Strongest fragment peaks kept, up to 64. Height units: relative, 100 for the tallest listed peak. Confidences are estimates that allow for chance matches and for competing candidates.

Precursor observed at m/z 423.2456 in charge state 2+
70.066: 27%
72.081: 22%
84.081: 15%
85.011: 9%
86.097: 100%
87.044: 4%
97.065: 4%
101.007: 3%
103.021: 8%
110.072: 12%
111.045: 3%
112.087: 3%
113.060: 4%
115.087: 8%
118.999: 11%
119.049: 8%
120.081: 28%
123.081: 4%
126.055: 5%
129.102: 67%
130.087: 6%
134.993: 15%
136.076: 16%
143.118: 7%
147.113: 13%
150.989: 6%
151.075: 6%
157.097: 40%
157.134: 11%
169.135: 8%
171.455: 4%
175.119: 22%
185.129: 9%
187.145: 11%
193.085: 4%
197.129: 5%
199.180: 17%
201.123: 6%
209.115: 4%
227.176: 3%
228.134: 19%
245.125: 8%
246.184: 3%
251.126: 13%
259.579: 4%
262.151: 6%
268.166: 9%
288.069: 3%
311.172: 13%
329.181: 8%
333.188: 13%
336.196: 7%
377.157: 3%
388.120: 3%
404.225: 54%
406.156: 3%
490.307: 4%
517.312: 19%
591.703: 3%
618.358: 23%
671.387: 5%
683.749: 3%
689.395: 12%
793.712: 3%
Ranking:
1) (carb)-LATLAASR | highly likely
Mods: carbamylation on the N-terminus
Mass error: -0.0 ppm
Bond coverage: 7 of 7
Residues whose order the peaks leave open: none
Peak annotations: 86.097 L/I immonium, 112.087 R-NH3 immonium, 129.102 a1, 157.097 b1, 157.134 internal LA-CO, 175.119 y1, 185.129 internal LA, 228.134 b2, 245.125 y2-NH3, 262.151 y2, 311.172 b3-H2O, 329.181 b3, 333.188 y3, 336.196 y7-H2O++, 404.225 y4, 517.312 y5, 618.358 y6, 671.387 y7-H2O, 689.395 y7

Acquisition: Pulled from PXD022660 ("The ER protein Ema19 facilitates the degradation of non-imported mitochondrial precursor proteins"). The study covers Chlamydomonas reinhardtii and Saccharomyces cerevisiae. Conditions of this sample: material: cell lysate; medium: full medium with 2% glucose; extract: GFP-Trap co-immunoprecipitation, on-bead tryptic digest. Digestion: trypsin. Acquired on Q Exactive HF. Where isotope peaks gave a fragment's charge, it was converted to its singly charged m/z.